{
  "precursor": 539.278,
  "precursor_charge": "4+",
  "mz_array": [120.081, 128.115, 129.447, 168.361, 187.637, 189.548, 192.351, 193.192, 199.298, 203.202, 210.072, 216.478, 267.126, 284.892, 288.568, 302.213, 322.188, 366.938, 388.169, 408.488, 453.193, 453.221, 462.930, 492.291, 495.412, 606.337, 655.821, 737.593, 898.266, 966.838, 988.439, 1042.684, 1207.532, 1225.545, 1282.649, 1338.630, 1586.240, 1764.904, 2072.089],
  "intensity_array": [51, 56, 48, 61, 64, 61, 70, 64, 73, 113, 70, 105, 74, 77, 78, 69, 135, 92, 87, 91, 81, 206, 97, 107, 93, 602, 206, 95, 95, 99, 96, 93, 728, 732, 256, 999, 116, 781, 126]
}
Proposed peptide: EFIPQSGISVEIPINGIFR with a calcium ion in place of two protons (+37.947 Da); the site is not settled
Estimated confidence: 0.40
Other candidates: none found
Peaks accounted for: 120.081 = imm(F); 322.188 = y2; 492.291 = y4; 606.337 = y5; 1207.532 = b11-H2O; 1225.545 = b11; 1282.649 = y11; 1338.630 = b12; 1764.904 = y16

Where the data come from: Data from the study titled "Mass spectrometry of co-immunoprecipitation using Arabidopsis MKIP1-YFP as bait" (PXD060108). Sample from Arabidopsis thaliana. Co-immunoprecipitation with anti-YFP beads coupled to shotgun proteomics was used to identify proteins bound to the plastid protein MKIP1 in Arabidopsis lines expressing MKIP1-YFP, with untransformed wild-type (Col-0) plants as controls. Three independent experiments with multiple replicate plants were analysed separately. Sample conditions: strain: Col-0; extract: anti-YFP co-immunoprecipitate. Digestion: trypsin. Which instrument? Q Exactive. Multiply charged fragments may be listed at their singly charged m/z, since the data were charge-deconvoluted.